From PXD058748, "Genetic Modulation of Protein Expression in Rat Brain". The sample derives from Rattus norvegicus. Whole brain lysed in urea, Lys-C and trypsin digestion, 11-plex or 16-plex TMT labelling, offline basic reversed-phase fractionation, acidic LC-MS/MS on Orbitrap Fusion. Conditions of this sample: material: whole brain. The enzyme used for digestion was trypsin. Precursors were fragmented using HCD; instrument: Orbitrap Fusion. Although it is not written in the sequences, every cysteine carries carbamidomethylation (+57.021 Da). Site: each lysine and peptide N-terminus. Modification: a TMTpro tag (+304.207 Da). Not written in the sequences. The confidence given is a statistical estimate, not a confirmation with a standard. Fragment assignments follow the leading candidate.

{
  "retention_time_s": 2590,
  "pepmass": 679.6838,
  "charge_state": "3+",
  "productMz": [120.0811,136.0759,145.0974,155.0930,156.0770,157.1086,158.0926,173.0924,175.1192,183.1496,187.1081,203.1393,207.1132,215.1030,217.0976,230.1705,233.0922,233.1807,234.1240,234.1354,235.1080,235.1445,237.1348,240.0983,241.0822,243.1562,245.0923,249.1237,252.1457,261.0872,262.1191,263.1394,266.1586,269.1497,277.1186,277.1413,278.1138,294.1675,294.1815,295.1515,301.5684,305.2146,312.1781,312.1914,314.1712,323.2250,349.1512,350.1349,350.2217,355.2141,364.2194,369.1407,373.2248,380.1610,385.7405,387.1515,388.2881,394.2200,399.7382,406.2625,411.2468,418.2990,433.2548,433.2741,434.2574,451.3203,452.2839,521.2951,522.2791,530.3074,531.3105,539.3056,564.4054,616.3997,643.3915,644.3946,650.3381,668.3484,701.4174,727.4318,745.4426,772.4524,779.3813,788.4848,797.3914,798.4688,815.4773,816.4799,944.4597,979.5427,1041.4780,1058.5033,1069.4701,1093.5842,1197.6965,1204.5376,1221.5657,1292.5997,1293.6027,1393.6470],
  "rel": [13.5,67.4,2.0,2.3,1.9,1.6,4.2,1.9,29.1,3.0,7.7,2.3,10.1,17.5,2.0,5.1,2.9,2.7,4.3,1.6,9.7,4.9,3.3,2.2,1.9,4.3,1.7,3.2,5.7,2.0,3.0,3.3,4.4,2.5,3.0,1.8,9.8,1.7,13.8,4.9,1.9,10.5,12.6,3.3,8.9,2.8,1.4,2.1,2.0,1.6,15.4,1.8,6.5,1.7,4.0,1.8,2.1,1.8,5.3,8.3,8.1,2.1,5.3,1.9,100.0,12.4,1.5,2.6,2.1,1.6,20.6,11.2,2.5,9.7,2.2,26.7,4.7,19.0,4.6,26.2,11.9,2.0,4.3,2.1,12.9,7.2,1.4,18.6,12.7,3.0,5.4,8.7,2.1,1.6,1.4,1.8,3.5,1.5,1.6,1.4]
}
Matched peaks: {"175.12": "y1", "312.18": "y2", "411.25": "y3", "539.31": "y4", "668.35": "y5", "797.39": "y6", "944.46": "y7", "1058.50": "y8", "1221.57": "y9", "1292.60": "y10", "1393.65": "y11", "434.26": "b1", "531.31": "b2", "644.39": "b3", "745.44": "b4", "816.48": "b5", "979.54": "b6", "1093.58": "b7", "157.11": "y1-H2O", "158.09": "y1-NH3", "294.17": "y2-H2O", "295.15": "y2-NH3", "394.22": "y3-NH3", "521.30": "y4-H2O", "522.28": "y4-NH3", "650.34": "y5-H2O", "779.38": "y6-H2O", "1041.48": "y8-NH3", "1204.54": "y9-NH3", "727.43": "b4-H2O", "798.47": "b5-H2O", "406.26": "a1", "616.40": "a3", "788.48": "a5", "145.10": "internal TA-CO", "173.09": "internal TA", "207.11": "internal AY-CO", "234.12": "internal NF-CO", "235.11": "internal AY", "237.13": "internal VH", "249.12": "internal FE-CO", "262.12": "internal NF", "277.12": "internal FE", "278.11": "internal YN", "294.18": "internal PLT-H2O", "312.19": "internal PLT", "349.15": "internal AYN", "369.14": "internal EEQ-H2O", "387.15": "internal EEQ", "120.08": "immonium F", "136.08": "immonium Y", "305.21": "tag ion", "1293.60": "y10 M+1"}
Candidate: EPLTAYNFEEQVHR, probability 99%
Modifications: only the fixed ones | Elemental formula: C85[13C]7H138N22[15N]2O28 | Calculated mass: 2036.0288 Da | Mass error: +0.4 ppm | Cleavages seen: 13 of 13 | Measured neutral mass: 2036.030 Da